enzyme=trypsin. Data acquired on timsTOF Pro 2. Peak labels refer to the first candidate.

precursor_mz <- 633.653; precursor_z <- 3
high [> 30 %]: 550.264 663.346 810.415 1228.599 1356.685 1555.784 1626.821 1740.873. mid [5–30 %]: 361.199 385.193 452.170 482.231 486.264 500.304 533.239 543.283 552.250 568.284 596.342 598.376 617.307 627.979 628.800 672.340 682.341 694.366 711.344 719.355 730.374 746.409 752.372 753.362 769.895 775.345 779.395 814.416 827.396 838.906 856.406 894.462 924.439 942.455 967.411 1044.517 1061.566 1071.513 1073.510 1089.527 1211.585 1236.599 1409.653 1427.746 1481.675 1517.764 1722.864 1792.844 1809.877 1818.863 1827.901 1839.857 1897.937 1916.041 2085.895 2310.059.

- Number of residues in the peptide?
  The peptide is 17 residues long.

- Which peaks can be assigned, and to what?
  486.264  y4-CH4SO
533.239  y4-NH3
550.264  y4
627.979  parent-NH3 3+
663.346  y5
730.374  b14-H2O 2+
769.895  y13-NH3 2+
810.415  y6
924.439  b10-H2O
942.455  b10
1044.517  y8
1071.513  b11-H2O
1089.527  b11
1211.585  y10-NH3
1228.599  y10
1236.599  b12
1356.685  y11
1427.746  y12
1555.784  y13
1626.821  y14
1722.864  y15-H2O
1740.873  y15
1809.877  y16-H2O
1827.901  y16

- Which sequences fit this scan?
  ASNAQAKPSSFFLQM(ox)QK
Confidence: 99%

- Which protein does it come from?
  Cordon-bleu protein-like 1 (COBLL1, Q53SF7), residues 857 to 873.

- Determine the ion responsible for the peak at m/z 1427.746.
  The peak at m/z 1427.746 belongs to y12, i.e. the last 12 residues (AKPSSFFLQMQK), charge 1+.